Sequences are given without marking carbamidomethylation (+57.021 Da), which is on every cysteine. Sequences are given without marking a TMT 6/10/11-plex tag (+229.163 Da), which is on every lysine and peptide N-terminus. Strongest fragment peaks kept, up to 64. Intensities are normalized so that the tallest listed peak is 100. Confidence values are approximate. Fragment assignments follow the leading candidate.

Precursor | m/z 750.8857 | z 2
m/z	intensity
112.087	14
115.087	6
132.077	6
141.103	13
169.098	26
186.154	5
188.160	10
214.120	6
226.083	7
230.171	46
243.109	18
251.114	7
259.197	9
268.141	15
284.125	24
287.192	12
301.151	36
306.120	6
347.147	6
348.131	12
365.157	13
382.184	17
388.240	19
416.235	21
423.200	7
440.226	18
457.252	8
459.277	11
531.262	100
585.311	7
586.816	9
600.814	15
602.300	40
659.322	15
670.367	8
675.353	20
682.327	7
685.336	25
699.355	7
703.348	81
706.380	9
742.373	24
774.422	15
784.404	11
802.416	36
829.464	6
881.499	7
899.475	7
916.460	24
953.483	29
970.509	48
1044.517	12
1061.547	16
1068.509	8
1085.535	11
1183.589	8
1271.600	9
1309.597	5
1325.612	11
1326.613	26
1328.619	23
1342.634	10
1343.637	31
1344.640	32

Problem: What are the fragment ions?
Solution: b1 +W (416.235) | b2 +N[Deamidated] (531.262) | b4 +PG (685.336) | b6 +LT (899.475) | b7 +A (970.509) | b9 +Y[Phospho]L (1326.613) | b7-NH3 (953.483) | b9-NH3 (1309.597) | a1 (388.240) | precursor-NH3(2+) (742.373) | immonium R-NH3 (112.087) | intact tag (230.171)

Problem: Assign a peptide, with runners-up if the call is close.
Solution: {"WN[Deamidated]PGLTAY[Phospho]LR": "85%"}

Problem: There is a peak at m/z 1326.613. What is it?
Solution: The signal at m/z 1326.613 corresponds to b9, namely the first 9 residues (WNPGLTAYL), charge 1+.

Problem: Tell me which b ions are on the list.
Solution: b1, b2, b4, b6, b7 and b9.

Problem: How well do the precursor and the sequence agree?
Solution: Error +12.8 ppm vs. calculated m/z 750.8761.